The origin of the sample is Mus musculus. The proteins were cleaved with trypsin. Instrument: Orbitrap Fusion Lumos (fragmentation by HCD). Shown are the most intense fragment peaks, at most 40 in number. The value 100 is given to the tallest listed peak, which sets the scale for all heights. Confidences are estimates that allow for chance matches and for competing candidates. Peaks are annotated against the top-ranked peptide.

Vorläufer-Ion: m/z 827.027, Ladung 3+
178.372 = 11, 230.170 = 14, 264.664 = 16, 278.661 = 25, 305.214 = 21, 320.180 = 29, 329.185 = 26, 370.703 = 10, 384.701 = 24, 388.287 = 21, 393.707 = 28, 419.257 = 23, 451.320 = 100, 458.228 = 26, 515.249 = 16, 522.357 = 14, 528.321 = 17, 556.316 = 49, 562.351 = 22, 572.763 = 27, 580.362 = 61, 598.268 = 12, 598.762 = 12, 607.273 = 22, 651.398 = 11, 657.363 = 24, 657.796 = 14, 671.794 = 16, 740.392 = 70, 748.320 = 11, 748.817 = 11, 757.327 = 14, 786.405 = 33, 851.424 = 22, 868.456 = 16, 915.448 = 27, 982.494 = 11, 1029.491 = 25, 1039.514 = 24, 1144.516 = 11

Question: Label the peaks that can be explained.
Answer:
* 278.661 = b3++
* 305.214 = cleaved tag
* 320.180 = b4-H2O++
* 329.185 = b4++
* 370.703 = y3++
* 384.701 = b5-H2O++
* 393.707 = b5++
* 419.257 = b2
* 451.320 = y1
* 458.228 = b6++
* 515.249 = b7++
* 528.321 = a3
* 556.316 = b3
* 562.351 = y2-H2O
* 572.763 = b8++
* 580.362 = y2
* 607.273 = b9-H3PO4++
* 657.363 = b4
* 671.794 = b10-H3PO4++
* 740.392 = y3
* 757.327 = b12-H3PO4++
* 786.405 = b5
* 851.424 = y4-NH3
* 868.456 = y4
* 915.448 = b6
* 982.494 = y5
* 1029.491 = b7
* 1039.514 = y6
* 1144.516 = b8

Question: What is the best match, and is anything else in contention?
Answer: (tmtpro)-GGHTEENDS(ph)EGNQC(cam)EK(tmtpro)
P(correct): 0.99

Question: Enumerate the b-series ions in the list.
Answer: b2, b3, b4, b5, b6, b7 and b8.

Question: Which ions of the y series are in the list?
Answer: y1, y2, y3, y4, y5 and y6.

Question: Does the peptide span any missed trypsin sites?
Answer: None.